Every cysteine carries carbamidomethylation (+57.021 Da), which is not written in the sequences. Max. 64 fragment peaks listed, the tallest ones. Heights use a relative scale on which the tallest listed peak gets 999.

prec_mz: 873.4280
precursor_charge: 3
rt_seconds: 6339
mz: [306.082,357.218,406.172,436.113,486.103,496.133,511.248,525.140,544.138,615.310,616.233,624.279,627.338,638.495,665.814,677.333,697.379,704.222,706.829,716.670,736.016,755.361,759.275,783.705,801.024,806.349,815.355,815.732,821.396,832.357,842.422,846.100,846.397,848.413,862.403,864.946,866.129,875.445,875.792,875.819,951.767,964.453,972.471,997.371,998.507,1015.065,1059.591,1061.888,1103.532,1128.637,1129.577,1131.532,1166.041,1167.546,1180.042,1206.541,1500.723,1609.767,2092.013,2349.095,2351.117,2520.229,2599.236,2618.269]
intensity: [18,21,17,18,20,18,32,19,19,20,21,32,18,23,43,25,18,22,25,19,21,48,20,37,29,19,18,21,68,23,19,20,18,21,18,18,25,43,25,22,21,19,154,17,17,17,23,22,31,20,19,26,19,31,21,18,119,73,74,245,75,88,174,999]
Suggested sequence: VGISGNFDTNIGIGGDAHIRPGYCK
Probability correct: 0.90
Chemical formula: C113H176N34O36S
Calculated mass: 2617.2707 Da
Mass error: -3.3 ppm
Share of listed intensity explained: 55%
Bonds covered: 7 of 24
Residues whose order the peaks leave open: V1-G2, G5-F7, D8-I11, G12-I13, G14-R20, P21-K25
Peak assignments: 357.218 b4, 406.172 int SGNF, 511.248 b6-NH3, 624.279 y5, 665.814 y12²⁺, 783.705 y22³⁺, 821.396 y23³⁺, 972.471 y18²⁺, 1131.532 y21²⁺, 1166.041 y22-H2O²⁺, 1500.723 y14, 2349.095 y22, 2618.269 prec

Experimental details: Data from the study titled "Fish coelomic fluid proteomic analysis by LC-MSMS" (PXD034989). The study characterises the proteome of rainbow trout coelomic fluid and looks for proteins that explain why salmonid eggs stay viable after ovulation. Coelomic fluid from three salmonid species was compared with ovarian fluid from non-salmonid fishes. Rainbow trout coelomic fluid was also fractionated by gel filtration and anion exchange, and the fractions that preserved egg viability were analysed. Cleavage enzyme: trypsin. For these measurements the instrument was timsTOF Pro.